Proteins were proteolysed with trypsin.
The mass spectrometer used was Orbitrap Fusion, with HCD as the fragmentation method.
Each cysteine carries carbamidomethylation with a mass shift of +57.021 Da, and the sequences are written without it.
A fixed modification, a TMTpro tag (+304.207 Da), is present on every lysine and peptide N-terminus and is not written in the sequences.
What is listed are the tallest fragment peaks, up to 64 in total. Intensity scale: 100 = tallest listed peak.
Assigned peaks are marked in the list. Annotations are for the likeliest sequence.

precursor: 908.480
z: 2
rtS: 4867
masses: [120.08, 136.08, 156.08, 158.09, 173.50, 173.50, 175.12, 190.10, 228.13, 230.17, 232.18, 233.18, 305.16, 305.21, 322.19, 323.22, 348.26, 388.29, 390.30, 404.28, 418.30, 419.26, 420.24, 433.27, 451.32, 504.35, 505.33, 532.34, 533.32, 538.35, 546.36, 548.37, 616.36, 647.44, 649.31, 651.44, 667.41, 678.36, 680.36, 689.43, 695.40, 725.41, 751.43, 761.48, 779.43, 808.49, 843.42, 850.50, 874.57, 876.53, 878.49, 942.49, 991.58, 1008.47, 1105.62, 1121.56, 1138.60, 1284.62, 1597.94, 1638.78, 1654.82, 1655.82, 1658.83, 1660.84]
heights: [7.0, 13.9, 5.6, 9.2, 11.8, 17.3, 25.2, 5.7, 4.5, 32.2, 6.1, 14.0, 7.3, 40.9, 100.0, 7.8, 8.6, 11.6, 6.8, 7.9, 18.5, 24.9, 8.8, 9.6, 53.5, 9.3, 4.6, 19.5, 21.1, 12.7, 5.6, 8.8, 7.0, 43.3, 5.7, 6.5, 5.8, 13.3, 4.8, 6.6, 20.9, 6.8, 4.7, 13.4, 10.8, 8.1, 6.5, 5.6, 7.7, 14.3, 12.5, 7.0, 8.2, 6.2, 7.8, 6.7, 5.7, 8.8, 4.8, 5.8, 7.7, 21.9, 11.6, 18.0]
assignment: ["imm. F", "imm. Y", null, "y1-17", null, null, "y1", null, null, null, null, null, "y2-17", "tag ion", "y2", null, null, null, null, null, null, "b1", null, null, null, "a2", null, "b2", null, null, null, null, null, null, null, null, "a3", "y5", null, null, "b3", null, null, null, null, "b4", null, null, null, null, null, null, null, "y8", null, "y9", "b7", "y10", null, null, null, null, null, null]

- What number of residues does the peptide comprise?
  It contains 12 residues.

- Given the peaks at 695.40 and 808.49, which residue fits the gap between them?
  A gap of 113.09 fits leucine or isoleucine (L/I), residue mass 113.08.

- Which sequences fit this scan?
  NLYINSELQDFR, probability 0.99

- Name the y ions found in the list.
  y1, y2, y5, y8, y9 and y10.

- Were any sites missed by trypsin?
  There are none.